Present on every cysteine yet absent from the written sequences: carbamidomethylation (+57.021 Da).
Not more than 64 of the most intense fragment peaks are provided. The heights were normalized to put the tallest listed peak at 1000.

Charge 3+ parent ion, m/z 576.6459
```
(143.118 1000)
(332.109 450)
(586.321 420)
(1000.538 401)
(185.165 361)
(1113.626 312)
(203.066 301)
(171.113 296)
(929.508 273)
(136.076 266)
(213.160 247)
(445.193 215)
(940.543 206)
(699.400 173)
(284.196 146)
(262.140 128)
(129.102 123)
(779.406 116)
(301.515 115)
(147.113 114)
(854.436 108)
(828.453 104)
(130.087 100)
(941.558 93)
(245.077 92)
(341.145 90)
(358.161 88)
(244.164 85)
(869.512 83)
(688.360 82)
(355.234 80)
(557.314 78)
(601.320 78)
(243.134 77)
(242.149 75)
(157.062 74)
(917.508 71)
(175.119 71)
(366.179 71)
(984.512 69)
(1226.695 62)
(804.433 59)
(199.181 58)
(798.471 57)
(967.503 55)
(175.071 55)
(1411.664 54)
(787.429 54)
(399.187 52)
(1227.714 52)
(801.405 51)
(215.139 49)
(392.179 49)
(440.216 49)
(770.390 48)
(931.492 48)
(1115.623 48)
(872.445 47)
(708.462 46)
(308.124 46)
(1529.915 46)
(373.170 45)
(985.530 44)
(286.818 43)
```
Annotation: 147.113: y1, 262.140: y2, 601.320: y5, 828.453: y7, 929.508: y8, 1000.538: y9, 1113.626: y10, 557.314: y10 2+, 1226.695: y11, 779.406: y14 2+, 171.113: b2, 373.170: b4, 129.102: y1-H2O, 130.087: y1-NH3, 143.118: a2, 332.109: int(SDE), 358.161: int(DEL), 445.193: int(SDEL)
Candidate: AVSDELLATARPIEDK
Confidence: almost certain, 99%
Chemical formula: C74H126N20O27
Explained intensity: 47%
Bond coverage: 10 of 15
Precursor neutral mass: 1726.916 Da
Likely co-fragmented peptide: VLAAVLPQDVK [z=2] - 213.160: b2, 284.196: b3, 355.234: b4, 586.321: y5, 699.400: y6, 798.471: y7, 869.512: y8, 940.543: y9

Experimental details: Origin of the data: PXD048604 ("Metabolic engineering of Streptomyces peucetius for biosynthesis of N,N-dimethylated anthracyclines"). Taxonomy: Streptomyces peucetius subsp. caesius. The enzyme used for digestion was trypsin. Instrument = Q Exactive HF; fragmentation = HCD.